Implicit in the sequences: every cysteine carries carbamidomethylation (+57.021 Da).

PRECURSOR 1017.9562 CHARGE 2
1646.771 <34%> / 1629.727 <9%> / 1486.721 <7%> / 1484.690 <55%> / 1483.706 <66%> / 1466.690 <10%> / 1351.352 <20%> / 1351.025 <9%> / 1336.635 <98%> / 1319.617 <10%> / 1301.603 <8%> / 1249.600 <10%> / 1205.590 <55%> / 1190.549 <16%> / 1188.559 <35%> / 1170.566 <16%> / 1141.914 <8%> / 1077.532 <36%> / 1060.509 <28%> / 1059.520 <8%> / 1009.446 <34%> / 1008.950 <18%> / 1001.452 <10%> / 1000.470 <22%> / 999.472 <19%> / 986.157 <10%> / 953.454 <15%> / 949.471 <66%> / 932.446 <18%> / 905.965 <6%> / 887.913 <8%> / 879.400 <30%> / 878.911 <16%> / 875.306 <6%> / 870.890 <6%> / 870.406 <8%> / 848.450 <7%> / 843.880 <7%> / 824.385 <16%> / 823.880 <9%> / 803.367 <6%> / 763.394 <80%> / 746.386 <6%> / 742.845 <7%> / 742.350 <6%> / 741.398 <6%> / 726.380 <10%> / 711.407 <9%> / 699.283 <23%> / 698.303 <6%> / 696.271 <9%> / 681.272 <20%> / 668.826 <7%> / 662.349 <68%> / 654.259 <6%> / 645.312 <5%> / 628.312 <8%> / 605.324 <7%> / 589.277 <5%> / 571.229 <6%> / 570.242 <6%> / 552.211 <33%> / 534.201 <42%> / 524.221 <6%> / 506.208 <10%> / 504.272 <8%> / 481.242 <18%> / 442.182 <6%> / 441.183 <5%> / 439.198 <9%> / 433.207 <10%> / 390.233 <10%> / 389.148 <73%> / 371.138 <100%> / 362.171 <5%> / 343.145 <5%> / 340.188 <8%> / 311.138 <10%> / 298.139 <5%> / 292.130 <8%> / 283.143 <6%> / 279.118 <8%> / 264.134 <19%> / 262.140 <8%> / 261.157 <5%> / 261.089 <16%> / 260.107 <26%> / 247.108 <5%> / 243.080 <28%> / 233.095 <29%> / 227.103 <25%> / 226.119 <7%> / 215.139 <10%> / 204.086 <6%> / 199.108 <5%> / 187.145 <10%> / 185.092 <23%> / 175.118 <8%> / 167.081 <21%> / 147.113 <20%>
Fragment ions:
- 147.113: y1
- 262.140: y2
- 390.233: y3
- 504.272: y4
- 605.324: y5
- 662.349: y6
- 763.394: y7
- 949.471: y8
- 1077.532: y9
- 1205.590: y10
- 1336.635: y11
- 668.826: y11++
- 1483.706: y12
- 742.350: y12++
- 1646.771: y13
- 823.880: y13++
- 887.913: y14++
- 261.089: b2
- 389.148: b3
- 552.211: b4
- 699.283: b5
- 645.312: y6-NH3
- 932.446: y8-NH3
- 1059.520: y9-H2O
- 1060.509: y9-NH3
- 1188.559: y10-NH3
- 1319.617: y11-NH3
- 1466.690: y12-NH3
- 1629.727: y13-NH3
- 878.911: y14-H2O++
- 879.400: y14-NH3++
- 243.080: b2-H2O
- 371.138: b3-H2O
- 534.201: b4-H2O
- 681.272: b5-H2O
- 233.095: a2
- 524.221: a4
- 1008.950: p-H2O++
- 1009.446: p-NH3++
- 260.107: int. MQ
- 264.134: int. QY-CO
- 279.118: int. FM
- 283.143: int. YF-CO
- 292.130: int. QY
- 311.138: int. YF
- 439.198: int. QYF
- 442.182: int. YFM
- 570.242: int. MQYF
- 742.845: y12++ isotope
- 824.385: y13++ isotope
Best match: EMQYFMQQWTGTNKDK 99%
Modifications: none
Formula: C89H131N23O28S2
Calculated monoisotopic mass: 2033.8975 Da
Precursor mass error: +0.2 ppm
Backbone bonds with an ion: 14 of 15
Order taken from the database: E1-M2

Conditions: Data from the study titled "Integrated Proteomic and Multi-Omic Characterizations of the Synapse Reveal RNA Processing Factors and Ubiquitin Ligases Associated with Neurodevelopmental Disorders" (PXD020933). Organisms in this study: Homo sapiens and Mus musculus. Sample details: strain: hiPSC-derived induced neurons; material: induced neurons; time: 3 weeks; extract: postsynaptic density fraction. Enzyme used for proteolysis: trypsin. The peptide ions were fragmented by HCD; the mass spectrometer was Q Exactive.